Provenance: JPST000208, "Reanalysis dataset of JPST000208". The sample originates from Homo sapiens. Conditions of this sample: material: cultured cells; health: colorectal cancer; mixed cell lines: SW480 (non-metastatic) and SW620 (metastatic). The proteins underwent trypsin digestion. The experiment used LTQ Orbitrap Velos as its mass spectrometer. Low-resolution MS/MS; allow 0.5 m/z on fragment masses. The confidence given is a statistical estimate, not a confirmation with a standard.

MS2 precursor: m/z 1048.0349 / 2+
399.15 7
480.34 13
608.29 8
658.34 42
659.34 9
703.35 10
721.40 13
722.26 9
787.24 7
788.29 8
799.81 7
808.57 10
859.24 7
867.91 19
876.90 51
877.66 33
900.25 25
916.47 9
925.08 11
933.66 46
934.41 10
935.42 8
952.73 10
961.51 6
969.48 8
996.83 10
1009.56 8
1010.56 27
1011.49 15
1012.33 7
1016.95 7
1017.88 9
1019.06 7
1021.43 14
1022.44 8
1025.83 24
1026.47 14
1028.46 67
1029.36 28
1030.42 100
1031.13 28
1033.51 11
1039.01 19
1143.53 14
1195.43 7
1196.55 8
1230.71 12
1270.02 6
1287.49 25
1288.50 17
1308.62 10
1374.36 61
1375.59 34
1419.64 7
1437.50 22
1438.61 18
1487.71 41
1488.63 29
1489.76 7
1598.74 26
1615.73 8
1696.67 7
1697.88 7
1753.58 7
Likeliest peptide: TKLHQLSGSDQLESTAHSR [99%]
Molecular formula: C86H143N29O32
Monoisotopic mass: 2094.0454 Da
Matched intensity: 63%
From protein: C-Jun-amino-terminal kinase-interacting protein 4 (SPAG9, O60271)
Taxon: Homo sapiens
Observed mass: 2094.055 Da
Residues whose order the peaks leave open: T1-K2, S14-A16, H17-R19
Peak identities:
1028.46 → y9
1374.36 → y13
876.90 → y16²⁺
933.66 → y17²⁺
658.34 → y6
1487.71 → y14
1488.63 → y14 13C
1029.36 → y9 13C
1010.56 → y9-H2O
1598.74 → y15-NH3
1287.49 → y12
900.25 → y8
1437.50 → b13
1039.01 → precursor-H2O²⁺
867.91 → y16-H2O²⁺
1438.61 → b13 13C
1288.50 → y12 13C
1011.49 → y9-H2O 13C
1143.53 → y10
480.34 → b4
721.40 → b6
1230.71 → y11
808.57 → b7 or y15²⁺
1308.62 → b12
703.35 → b6-H2O
934.41 → b9-H2O
659.34 → y6 13C
608.29 → b5
1615.73 → y15
1419.64 → b13-H2O
1696.67 → b16
787.24 → y7
1195.43 → b11
399.15 → y3